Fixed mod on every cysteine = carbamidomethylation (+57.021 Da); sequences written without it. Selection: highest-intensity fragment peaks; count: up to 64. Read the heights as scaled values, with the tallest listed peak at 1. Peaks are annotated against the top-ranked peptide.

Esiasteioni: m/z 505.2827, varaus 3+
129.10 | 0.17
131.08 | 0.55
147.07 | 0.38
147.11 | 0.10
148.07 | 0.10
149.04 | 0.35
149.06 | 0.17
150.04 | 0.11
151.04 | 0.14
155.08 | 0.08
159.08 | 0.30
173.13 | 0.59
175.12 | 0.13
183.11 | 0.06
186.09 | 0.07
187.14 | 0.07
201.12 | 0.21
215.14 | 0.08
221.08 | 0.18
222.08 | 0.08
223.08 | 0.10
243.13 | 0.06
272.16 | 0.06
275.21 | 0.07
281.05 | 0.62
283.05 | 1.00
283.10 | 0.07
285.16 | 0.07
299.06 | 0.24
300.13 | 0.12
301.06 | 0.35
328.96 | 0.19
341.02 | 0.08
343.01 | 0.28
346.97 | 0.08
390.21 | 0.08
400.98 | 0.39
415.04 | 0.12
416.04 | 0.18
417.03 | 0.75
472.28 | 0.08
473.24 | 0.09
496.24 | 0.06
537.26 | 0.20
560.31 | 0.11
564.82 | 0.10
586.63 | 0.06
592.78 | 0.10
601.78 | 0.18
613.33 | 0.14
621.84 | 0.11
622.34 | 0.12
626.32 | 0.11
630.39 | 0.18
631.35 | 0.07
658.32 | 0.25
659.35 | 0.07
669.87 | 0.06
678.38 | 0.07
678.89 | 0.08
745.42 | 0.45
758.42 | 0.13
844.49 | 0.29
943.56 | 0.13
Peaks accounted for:
147.11 y1 +K
275.21 y2 +K
630.39 y7
745.42 y8 +D
844.49 y9 +V
943.56 y10 +V
472.28 y10++
564.82 y12++ +GQ
621.84 y13++ +N
678.38 y14++ +L
159.08 b2 +SA
272.16 b3 +L
129.10 y1-H2O
613.33 y13-NH3++
669.87 y14-NH3++
131.08 a2
186.09 internal GGA
285.16 internal LNG
300.13 internal NGQ
622.34 y13++ isotope
678.89 y14++ isotope
Putative IDs:
#1 SALNGQVVDGGAGLKK [almost certain, 99%]
PTMs: none | Elemental formula: C64H112N20O22 | Theoretical neutral mass: 1512.8260 Da | Error: +0.2 ppm | Backbone bonds with an ion: 9 of 15 | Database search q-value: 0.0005 | Residues the ladder does not order: S1-A2, G5-Q6, G10-L14

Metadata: Sample conditions: material: biological traces on historical clothing; extract: SDS-PAGE single band, trypsin digest. Digested with trypsin. Acquisition instrument: Orbitrap Astral.